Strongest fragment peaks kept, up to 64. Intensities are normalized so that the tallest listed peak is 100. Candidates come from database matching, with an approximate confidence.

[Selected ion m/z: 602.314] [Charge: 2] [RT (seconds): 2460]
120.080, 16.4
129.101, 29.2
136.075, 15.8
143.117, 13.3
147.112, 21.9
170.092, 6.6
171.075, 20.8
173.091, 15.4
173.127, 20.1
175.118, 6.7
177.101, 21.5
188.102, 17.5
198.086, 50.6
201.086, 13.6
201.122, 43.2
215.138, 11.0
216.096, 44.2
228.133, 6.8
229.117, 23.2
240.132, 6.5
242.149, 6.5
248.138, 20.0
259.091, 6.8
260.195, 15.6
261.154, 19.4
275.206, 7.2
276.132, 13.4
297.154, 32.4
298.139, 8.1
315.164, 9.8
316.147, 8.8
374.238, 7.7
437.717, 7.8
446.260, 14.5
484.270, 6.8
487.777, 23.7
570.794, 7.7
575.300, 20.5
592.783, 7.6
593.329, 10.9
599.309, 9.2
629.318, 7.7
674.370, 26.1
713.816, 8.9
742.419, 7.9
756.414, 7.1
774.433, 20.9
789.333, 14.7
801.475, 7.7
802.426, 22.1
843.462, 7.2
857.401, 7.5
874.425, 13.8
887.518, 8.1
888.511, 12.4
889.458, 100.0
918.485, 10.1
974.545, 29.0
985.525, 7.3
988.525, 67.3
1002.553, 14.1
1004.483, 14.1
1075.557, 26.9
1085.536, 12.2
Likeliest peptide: [Carbamidomethyl]-ASVSQVEADLK - moderate, 80%
Neutral mass: 1202.613 Da
Marked peaks: y1-H2O 129.101, y1 147.112, EA-CO internal 173.091, a2 188.102, b2-H2O 198.086, EA internal 201.086, VE-CO internal 201.122, b2 216.096, QV internal 228.133, VE internal 229.117, y2 260.195, b3-H2O 297.154, b3 315.164, y4 446.260, y5 575.300, b6 629.318, y6 674.370, y7 802.426, y8 889.458, y9 988.525, y10 1075.557

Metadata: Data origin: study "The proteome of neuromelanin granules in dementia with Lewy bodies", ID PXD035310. In terms of species, the sample is from Homo sapiens. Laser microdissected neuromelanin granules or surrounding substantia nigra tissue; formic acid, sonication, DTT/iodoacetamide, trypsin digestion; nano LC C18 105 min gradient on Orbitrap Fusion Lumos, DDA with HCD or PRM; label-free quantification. The protein sample was treated with trypsin for digestion. The instrument in this experiment was Orbitrap Fusion Lumos; ions were fragmented by HCD.